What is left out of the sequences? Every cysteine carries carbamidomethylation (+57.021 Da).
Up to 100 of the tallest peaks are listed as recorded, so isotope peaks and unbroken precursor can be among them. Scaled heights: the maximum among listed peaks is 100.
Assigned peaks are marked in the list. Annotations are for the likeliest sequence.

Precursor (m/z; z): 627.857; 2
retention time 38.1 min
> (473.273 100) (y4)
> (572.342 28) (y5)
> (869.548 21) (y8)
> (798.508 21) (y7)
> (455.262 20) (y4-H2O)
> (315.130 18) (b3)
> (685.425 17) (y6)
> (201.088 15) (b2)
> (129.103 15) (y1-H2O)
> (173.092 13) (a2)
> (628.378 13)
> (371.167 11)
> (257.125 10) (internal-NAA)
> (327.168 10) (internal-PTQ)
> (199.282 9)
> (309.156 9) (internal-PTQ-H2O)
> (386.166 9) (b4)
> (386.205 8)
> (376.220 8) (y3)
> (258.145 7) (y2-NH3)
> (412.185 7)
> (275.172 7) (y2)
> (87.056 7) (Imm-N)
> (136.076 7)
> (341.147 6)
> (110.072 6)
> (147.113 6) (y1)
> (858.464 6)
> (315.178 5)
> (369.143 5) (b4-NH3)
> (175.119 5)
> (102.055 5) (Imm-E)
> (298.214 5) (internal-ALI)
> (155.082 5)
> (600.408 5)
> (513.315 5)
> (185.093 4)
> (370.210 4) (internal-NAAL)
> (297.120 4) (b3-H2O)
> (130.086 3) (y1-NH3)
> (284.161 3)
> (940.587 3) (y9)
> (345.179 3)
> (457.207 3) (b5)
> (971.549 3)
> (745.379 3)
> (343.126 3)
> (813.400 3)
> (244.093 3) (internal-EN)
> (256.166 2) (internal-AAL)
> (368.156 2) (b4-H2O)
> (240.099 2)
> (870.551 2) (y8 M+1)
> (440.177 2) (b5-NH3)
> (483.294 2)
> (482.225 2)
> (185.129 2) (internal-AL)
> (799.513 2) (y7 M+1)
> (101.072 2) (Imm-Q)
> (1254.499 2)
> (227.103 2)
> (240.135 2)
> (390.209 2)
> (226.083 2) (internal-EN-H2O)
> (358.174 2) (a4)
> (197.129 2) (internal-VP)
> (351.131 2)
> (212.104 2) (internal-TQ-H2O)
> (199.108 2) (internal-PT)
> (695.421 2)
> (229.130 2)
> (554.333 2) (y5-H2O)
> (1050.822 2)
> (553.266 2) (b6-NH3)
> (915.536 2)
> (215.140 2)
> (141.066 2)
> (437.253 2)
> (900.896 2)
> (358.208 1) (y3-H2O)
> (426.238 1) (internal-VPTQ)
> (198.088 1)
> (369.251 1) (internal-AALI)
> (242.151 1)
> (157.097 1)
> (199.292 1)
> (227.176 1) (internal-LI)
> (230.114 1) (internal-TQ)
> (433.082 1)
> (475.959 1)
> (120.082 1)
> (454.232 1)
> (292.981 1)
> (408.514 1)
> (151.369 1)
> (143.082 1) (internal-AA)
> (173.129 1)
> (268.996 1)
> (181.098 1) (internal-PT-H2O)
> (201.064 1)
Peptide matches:
1. AENAALIVPTQK - confident
Modified residues: none | Molecular formula: C55H95N15O18 | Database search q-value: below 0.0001 | Neutral mass: 1253.699 Da | Order taken from the database: A1-E2

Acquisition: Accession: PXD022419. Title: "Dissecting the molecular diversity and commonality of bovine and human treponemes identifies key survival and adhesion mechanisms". Conditions of this sample: organism: Treponema phagedenis; material: cell pellet. Peptides were generated by digestion with trypsin. MS/MS acquired on Q Exactive.